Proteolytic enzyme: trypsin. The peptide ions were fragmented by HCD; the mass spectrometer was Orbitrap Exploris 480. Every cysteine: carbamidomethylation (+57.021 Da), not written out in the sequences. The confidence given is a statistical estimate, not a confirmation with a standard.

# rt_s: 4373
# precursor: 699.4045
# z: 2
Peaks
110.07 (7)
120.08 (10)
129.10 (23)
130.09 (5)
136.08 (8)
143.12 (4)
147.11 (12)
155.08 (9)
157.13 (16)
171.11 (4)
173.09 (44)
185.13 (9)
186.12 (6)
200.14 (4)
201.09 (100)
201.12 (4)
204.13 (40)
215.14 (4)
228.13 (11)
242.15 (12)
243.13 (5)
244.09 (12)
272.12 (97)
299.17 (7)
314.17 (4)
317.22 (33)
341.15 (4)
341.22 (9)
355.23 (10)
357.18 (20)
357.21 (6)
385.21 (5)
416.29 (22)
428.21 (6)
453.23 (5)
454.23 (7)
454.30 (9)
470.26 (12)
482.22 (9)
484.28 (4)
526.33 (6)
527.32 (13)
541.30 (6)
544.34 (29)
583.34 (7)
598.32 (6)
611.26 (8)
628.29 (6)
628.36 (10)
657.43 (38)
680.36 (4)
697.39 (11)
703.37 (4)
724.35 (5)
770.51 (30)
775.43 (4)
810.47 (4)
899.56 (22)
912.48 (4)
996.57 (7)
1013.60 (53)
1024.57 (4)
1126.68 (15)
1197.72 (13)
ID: AEALNELIQVLGK
ID confidence: 99%
Other possibilities: none in contention
Error: +1.3 ppm; Share of listed intensity explained: 87%; Order taken from the database: A1-E2
Annotation:
mz,ion
147.11,y1
204.13,y2
317.22,y3
416.29,y4
544.34,y5
657.43,y6
770.51,y7
899.56,y8
1013.60,y9
1126.68,y10
1197.72,y11
201.09,b2
272.12,b3
385.21,b4
628.29,b6
129.10,y1-H2O
130.09,y1-NH3
186.12,y2-H2O
527.32,y5-NH3
996.57,y9-NH3
482.22,b5-NH3
611.26,b6-NH3
724.35,b7-NH3
173.09,a2
357.21,a4
143.12,int. LG-CO
157.13,int. AL-CO
171.11,int. LG
185.13,int. AL
200.14,int. LN-CO
215.14,int. EL-CO
228.13,int. LN
242.15,int. IQ
243.13,int. EL
244.09,int. NE
299.17,int. ALN
314.17,int. EAL
341.22,int. IQV
355.23,int. LIQ
357.18,int. LNE
428.21,int. EALN
454.30,int. LIQV
470.26,int. LNEL
484.28,int. ELIQ